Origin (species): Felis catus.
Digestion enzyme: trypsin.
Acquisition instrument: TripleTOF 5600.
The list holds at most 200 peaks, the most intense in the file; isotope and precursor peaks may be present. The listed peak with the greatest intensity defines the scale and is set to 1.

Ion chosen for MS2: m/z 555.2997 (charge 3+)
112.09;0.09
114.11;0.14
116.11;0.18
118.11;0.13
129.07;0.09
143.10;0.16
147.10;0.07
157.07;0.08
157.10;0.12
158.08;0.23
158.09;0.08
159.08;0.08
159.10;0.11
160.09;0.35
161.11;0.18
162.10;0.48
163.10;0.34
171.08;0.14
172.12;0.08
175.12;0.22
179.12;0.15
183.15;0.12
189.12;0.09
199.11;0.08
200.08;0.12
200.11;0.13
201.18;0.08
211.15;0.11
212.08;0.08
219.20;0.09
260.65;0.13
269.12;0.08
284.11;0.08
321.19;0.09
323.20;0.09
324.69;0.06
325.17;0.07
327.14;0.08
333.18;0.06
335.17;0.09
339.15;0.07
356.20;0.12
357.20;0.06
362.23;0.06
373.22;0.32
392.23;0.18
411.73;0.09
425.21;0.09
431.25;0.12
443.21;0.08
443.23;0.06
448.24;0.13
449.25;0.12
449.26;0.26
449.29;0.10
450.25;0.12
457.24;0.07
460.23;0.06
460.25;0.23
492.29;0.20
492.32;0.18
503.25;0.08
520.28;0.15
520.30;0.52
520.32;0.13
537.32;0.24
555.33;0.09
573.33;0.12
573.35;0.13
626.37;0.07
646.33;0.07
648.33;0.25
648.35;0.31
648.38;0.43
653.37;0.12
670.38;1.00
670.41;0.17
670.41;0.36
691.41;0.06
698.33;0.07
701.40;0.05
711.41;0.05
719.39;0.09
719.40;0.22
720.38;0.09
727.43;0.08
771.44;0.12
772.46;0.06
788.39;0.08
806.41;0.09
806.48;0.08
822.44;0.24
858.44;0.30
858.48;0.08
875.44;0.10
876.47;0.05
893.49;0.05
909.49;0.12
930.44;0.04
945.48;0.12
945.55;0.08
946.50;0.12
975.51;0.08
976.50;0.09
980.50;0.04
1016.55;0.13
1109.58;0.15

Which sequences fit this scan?
- (+304.21)-SGAQASSTPLSPTR - 0.99

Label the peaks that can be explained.
373.22 = y3 +PTR, 460.25 = y4 +S, 573.33 = y5 +L, 670.38 = y6 +P, 771.44 = y7 +T, 858.48 = y8 +S, 945.48 = y9 +S, 1016.55 = y10 +A, 449.26 = b2 +(+304.21)-SG, 520.30 = b3 +A, 648.35 = b4 +Q, 719.40 = b5 +A, 158.09 = y1-NH3, 443.23 = y4-NH3, 653.37 = y6-NH3, 431.25 = b2-H2O, 875.44 = b7-H2O, 976.50 = b8-H2O, 492.32 = a3, 691.41 = a5, 112.09 = immonium R-NH3, 114.11 = tag reporter, 116.11 = tag reporter, 118.11 = tag reporter